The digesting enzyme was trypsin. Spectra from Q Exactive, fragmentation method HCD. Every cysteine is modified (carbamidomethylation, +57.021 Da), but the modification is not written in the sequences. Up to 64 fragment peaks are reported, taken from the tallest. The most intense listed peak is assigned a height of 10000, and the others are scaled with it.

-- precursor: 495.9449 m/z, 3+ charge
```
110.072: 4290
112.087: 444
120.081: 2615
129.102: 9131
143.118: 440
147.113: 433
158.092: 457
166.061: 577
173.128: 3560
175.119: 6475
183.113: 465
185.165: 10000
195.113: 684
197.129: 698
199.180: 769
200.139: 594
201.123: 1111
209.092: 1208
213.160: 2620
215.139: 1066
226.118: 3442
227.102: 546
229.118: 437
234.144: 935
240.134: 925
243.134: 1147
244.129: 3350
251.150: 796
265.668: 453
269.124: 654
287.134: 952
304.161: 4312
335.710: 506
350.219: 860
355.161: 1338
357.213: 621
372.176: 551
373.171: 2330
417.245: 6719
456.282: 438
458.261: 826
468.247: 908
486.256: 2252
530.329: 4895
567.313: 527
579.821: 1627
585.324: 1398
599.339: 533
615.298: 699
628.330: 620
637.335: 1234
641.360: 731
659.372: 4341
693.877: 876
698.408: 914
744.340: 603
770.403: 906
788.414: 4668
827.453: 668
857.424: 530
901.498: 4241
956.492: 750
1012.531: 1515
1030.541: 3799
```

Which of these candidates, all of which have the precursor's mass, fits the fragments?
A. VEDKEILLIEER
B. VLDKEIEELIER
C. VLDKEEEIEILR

B, that is, VLDKEIEELIER. The counts of b and y ions that match are 6 for A, 18 for B and 12 for C.

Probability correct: 0.99
Peak annotations: 175.119 is y1 +R, 304.161 is y2 +E, 417.245 is y3 +I, 530.329 is y4 +L, 265.668 is y4++, 659.372 is y5 +E, 788.414 is y6 +E, 901.498 is y7 +I, 1030.541 is y8 +E, 579.821 is y9++ +K, 637.335 is y10++ +D, 693.877 is y11++ +L, 213.160 is b2 +VL, 456.282 is b4 +DK, 585.324 is b5 +E, 698.408 is b6 +I, 827.453 is b7 +E, 956.492 is b8 +E, 158.092 is y1-NH3, 287.134 is y2-NH3, 641.360 is y5-H2O, 770.403 is y6-H2O, 1012.531 is y8-H2O, 628.330 is y10-H2O++, 567.313 is b5-H2O, 185.165 is a2, 201.123 is int LD-CO, 215.139 is int EI-CO, 229.118 is int LD, 243.134 is int EI, 244.129 is int DK, 355.161 is int DKE-H2O, 357.213 is int LDK, 372.176 is int EIE, 373.171 is int DKE, 486.256 is int LDKE, 112.087 is imm. R-NH3